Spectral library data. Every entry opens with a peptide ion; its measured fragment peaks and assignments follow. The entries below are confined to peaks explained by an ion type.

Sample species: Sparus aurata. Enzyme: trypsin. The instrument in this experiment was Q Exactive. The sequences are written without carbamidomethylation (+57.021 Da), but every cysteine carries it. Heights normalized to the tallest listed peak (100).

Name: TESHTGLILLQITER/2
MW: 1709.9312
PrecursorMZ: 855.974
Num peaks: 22
175.118 49 y1
203.101 15 a2
213.086 20 b2-H2O
231.096 15 b2
272.159 20 int TGL
427.191 29 a4
437.177 17 b4-H2O
455.187 31 b4
556.233 26 b5
613.255 15 b6
646.349 25 y5
688.400 25 y12-H2O++
697.408 20 y12++
726.338 26 b7
731.919 18 y13-H2O++
740.921 26 y13++
759.431 30 y6
846.966 52 prec-H2O++
872.515 52 y7
985.599 50 y8
1155.704 100 y10
1256.750 100 y11
How sure: 99%

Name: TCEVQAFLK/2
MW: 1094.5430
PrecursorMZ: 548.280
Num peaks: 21
84.044 21 Imm-E-H2O
84.081 34 Imm-K-NH3
86.096 100 Imm-L/I
101.071 14 Imm-Q
102.055 15 Imm-E
120.080 31 Imm-F
129.102 38 y1-H2O
130.086 14 y1-NH3
133.042 4 Imm-C(cam)
147.112 27 y1
234.089 7 a2
260.195 8 y2
262.084 15 b2
299.170 4 int VQA
391.126 4 b3
407.262 5 y3
478.299 7 y4
589.327 9 y5-NH3
606.357 7 y5
705.424 8 y6
834.466 15 y7
How sure: 99%